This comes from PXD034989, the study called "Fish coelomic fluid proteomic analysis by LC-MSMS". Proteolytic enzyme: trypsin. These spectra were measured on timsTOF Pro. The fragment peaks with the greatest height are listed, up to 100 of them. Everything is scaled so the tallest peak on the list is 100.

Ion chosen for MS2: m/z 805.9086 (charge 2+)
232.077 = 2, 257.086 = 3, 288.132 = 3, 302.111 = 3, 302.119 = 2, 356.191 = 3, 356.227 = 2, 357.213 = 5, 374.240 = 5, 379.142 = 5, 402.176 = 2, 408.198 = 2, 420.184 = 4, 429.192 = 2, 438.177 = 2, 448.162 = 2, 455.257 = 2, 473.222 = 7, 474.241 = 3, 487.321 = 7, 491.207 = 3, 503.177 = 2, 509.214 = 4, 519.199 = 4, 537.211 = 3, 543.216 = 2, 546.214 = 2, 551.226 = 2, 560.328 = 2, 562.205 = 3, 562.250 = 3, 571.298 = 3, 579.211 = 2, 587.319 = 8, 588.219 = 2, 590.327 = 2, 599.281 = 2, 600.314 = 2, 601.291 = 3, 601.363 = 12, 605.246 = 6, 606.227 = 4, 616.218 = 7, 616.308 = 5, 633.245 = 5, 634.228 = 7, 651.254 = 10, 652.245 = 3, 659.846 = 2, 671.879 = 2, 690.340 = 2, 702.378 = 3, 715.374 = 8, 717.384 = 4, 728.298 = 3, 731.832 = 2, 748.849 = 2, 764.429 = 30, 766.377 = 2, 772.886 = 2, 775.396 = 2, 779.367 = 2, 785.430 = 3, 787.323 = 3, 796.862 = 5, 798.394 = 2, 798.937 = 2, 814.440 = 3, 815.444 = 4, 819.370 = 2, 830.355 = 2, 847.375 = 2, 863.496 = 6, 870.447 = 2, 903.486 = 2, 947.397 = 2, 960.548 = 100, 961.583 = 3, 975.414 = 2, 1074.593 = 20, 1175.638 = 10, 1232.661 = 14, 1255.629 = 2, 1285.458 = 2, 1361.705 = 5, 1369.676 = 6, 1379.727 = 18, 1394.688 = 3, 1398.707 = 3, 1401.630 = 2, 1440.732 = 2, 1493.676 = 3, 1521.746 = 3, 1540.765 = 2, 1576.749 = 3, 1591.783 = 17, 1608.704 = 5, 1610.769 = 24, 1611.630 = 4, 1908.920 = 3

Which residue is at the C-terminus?
Lysine (K).

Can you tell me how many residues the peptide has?
14 amino acid residues.

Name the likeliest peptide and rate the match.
{"AC(cam)FGTNPVYNIQVK": 0.90}

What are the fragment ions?
232.077 b2
356.191 NIQ internal
356.227 y3-H2O
357.213 y3-NH3
374.240 y3
379.142 b3
420.184 FGTN internal
455.257 NIQV internal
487.321 y4
509.214 a5
519.199 b5-H2O
537.211 b5
587.319 PVYNI internal
601.363 y5
633.245 b6-H2O
634.228 b6-NH3
651.254 b6
715.374 PVYNIQ internal
764.429 y6
830.355 b8-NH3
847.375 b8
863.496 y7
960.548 y8
1074.593 y9
1175.638 y10
1232.661 y11
1379.727 y12
1521.746 y13-H2O